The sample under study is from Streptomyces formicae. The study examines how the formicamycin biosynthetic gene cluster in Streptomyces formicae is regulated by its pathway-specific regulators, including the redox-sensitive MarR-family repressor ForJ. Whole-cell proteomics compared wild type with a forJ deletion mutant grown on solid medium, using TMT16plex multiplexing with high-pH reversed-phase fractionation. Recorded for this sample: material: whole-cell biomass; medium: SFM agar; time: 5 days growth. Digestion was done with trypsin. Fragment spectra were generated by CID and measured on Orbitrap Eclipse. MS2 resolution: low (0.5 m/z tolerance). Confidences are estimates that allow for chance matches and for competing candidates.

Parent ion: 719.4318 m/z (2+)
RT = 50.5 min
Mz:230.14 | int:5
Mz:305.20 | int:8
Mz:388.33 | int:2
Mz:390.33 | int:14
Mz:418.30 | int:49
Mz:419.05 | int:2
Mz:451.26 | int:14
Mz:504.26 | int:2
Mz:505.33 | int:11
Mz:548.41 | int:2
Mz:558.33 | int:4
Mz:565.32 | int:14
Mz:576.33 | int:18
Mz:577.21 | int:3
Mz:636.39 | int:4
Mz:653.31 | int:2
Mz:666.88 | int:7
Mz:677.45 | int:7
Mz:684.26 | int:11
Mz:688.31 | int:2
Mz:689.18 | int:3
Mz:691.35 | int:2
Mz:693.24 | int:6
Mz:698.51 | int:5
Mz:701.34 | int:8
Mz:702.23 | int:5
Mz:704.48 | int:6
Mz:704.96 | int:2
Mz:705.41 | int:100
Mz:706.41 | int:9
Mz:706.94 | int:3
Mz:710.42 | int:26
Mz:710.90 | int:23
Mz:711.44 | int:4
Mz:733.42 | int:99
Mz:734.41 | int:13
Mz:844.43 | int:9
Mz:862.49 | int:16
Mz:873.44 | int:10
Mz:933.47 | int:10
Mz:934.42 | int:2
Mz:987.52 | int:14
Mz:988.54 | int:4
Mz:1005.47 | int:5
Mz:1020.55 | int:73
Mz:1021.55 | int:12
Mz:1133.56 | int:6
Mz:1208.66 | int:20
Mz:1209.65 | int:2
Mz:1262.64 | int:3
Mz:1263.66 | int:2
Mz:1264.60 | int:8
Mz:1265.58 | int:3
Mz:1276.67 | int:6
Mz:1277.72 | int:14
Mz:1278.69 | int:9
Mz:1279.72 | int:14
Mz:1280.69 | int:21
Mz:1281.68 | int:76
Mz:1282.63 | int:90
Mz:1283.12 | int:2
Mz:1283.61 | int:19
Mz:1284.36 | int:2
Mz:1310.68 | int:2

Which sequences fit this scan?
(+304.21)-ISAEPANK(+304.21)
Confidence in the match: very high

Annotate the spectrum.
  451.26 y1 +K(+304.21)
  565.32 y2 +N
  636.39 y3 +A
  733.42 y4 +P
  862.49 y5 +E
  933.47 y6 +A
  1020.55 y7 +S
  418.30 b1 +(+304.21)-I
  505.33 b2 +S
  576.33 b3 +A
  705.41 b4 +E
  873.44 b6 +PA
  987.52 b7 +N
  844.43 y5-H2O
  558.33 b3-H2O
  688.31 b4-NH3
  390.33 a1
  677.45 a4
  710.42 precursor-H2O(2+)
  577.21 b3+i
  706.41 b4+i
  734.41 y4+i
  934.42 y6+i
  988.54 b7+i
  1021.55 y7+i